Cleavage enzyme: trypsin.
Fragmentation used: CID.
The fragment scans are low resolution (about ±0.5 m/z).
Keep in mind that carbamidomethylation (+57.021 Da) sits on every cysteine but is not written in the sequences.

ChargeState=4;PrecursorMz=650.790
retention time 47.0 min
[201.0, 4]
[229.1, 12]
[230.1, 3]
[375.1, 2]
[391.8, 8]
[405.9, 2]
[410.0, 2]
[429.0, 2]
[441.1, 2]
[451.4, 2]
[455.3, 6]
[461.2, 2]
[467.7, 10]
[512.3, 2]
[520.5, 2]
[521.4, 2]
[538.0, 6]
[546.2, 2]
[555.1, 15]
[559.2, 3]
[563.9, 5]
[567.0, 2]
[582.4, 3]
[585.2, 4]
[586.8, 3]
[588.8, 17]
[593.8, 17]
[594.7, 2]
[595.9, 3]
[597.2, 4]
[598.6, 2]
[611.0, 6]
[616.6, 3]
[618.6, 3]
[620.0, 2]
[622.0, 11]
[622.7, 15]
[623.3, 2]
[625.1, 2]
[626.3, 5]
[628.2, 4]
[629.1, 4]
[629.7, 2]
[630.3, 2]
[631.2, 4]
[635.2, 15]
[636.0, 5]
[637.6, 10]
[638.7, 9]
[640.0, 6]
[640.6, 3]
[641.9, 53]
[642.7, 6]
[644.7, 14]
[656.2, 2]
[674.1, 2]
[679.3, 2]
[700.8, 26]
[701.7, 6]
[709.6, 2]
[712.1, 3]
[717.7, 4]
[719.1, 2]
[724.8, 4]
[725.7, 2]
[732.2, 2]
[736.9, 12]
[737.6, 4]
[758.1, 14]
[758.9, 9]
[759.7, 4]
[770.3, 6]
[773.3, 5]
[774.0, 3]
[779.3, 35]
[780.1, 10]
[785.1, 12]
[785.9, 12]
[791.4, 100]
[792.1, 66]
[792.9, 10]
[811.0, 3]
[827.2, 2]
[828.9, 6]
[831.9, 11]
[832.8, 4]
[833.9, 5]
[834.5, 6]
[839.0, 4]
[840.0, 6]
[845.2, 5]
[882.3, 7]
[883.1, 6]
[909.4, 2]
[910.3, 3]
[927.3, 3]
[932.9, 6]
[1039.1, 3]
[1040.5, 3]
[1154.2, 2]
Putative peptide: VEYGDATTTM[Oxidation]DPADAHSISHYFR
Confidence: 0.99
Runners-up: none
Calculated monoisotopic mass: 2599.1285 Da
Neutral mass: 2599.131 Da
Stretches of unproven order: V1-E2, Y3-A6, P12-H16, S17-R23
Assigned peaks:
- 201.0: a2
- 229.1: b2
- 467.7: y12+++
- 546.2: b5-H2O
- 555.1: y14+++
- 588.8: y15+++
- 635.2: b6
- 636.0: b6 13C
- 700.8: y12++
- 758.1: y13++
- 791.4: y21+++
- 831.9: y14++
- 909.4: y7
- 932.9: y16++